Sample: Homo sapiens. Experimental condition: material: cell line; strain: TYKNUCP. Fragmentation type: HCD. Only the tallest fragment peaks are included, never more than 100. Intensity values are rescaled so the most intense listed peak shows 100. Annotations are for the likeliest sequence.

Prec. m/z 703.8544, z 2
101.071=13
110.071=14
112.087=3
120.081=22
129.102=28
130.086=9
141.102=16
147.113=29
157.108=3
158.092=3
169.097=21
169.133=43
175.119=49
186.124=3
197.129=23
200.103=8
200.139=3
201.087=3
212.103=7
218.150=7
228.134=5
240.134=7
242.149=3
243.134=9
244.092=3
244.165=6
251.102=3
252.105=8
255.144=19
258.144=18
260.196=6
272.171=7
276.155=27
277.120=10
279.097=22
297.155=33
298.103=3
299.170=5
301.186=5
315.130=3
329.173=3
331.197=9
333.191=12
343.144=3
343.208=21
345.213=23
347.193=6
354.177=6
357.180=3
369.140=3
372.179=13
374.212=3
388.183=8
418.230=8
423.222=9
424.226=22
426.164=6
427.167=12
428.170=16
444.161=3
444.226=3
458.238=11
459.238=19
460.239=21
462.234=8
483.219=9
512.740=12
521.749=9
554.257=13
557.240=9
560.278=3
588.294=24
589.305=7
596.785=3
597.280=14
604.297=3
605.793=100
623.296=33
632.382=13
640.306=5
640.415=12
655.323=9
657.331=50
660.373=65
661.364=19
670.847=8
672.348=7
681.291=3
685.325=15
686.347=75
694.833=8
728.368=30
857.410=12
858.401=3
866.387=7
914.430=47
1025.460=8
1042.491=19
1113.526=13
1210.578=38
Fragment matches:
y12^2: 605.793
y6: 657.331
y1: 175.119
y9: 914.430
a2: 169.133
y12: 1210.578
PAQ internal: 297.155
y7: 728.368
b2: 197.129
y10: 1042.491
y12-NH3^2: 597.280
y11: 1113.526
PAQGEA internal: 554.257
imm(Q): 101.071
y10-H2O^2: 512.740
y8: 857.410
PAQGE internal: 483.219
y13^2: 655.323
y10^2: 521.749
y10-NH3: 1025.460
PAQG internal: 354.177
y6-NH3: 640.306
y12-H2O^2: 596.785
y1-NH3: 158.092
imm(R-NH3): 112.087
QGE internal: 315.130
y3: 374.212
y5: 560.278
y1-H2O: 157.108
Interpretation: PVPAQGEAPGEQAR
Chance of being right: 99%
Calculated mass: 1405.6950 Da; Matched intensity: 39%; Bonds covered: 11 of 13; Residues whose order the peaks leave open: G10-E11, Q12-A13